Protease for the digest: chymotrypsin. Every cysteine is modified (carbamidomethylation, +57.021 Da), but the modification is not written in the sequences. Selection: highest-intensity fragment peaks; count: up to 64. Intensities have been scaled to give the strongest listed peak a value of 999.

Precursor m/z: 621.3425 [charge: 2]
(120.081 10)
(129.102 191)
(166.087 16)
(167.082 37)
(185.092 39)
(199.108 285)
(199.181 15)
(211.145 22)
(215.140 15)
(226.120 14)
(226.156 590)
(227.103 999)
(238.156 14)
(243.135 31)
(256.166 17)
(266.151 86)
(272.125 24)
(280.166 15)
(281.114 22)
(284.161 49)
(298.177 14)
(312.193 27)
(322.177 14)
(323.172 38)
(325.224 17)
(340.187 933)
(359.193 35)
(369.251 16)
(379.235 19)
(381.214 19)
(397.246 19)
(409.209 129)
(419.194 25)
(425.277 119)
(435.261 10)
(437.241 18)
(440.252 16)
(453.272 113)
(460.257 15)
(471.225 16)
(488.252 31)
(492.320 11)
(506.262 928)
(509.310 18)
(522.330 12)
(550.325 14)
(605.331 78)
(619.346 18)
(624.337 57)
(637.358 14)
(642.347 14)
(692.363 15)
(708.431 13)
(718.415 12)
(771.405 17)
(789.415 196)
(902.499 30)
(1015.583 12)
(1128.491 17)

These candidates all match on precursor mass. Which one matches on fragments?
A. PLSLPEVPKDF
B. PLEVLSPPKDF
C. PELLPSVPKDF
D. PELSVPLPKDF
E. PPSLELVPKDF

Choice C, PELLPSVPKDF. Matched b and y ions: 8 for A, 7 for B, 14 for C, 9 for D and 7 for E.

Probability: 0.99
Marked peaks:
ion	m/z
y1	166.087
y2	281.114
y3	409.209
y4	506.262
y5	605.331
y6	692.363
y7	789.415
y8	902.499
y9	1015.583
b2	227.103
b3	340.187
b4	453.272
b5	550.325
b6	637.358
y4-18	488.252
y7-18	771.405
b3-18	322.177
b4-18	435.261
b6-18	619.346
b7-18	718.415
a2	199.108
a3	312.193
a4	425.277
a5	522.330
internal PS-18	167.082
internal PS	185.092
internal LP	211.145
internal EL-28	215.140
internal PK	226.156
internal EL	243.135
internal PSV-18	266.151
internal LPS-18	280.166
internal PSV	284.161
internal LPS	298.177
internal VPK	325.224
internal PSVP	381.214
internal LPSV	397.246
internal VPKD	440.252
internal PSVPK	509.310
internal PSVPKD	624.337
immonium F	120.081